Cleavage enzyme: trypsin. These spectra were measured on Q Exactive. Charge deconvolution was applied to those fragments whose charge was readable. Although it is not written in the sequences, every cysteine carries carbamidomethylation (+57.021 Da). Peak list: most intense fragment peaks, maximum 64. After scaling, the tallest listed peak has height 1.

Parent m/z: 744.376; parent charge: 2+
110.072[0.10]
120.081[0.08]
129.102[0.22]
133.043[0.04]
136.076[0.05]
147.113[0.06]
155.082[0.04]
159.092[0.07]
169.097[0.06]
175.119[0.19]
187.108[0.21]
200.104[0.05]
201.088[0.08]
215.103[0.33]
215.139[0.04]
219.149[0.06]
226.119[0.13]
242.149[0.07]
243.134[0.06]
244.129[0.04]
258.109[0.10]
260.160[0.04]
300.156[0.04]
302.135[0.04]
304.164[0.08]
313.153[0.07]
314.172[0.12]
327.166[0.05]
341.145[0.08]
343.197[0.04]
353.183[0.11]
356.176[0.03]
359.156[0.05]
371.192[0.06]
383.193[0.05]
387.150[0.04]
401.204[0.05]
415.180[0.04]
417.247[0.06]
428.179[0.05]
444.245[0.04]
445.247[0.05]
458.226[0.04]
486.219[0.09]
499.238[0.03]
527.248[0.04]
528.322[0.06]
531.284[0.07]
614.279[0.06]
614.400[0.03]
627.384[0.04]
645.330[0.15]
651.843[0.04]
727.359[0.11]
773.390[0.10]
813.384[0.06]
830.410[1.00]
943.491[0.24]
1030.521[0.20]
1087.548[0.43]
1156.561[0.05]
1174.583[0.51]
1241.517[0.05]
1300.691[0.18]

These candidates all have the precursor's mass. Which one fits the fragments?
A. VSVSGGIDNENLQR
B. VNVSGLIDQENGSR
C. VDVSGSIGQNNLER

C, i.e. VDVSGSIGQNNLER. Matching the b and y ions to the spectrum gives 3 for A, 1 for B and 15 for C.

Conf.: confident
Peak identities: y1 175.119, a2 187.108, b2 215.103, int. LE-CO 215.139, int. VSG-H2O 226.119, int. LE 243.134, int. VSG 244.129, int. DVS 302.135, y2 304.164, b3 314.172, int. DVSG 359.156, b4-H2O 383.193, b4 401.204, y3 417.247, b5 458.226, b6-H2O 527.248, y4 531.284, y5 645.330, y6 773.390, y7-NH3 813.384, y7 830.410, y8 943.491, y9 1030.521, y10 1087.548, y11-H2O 1156.561, y11 1174.583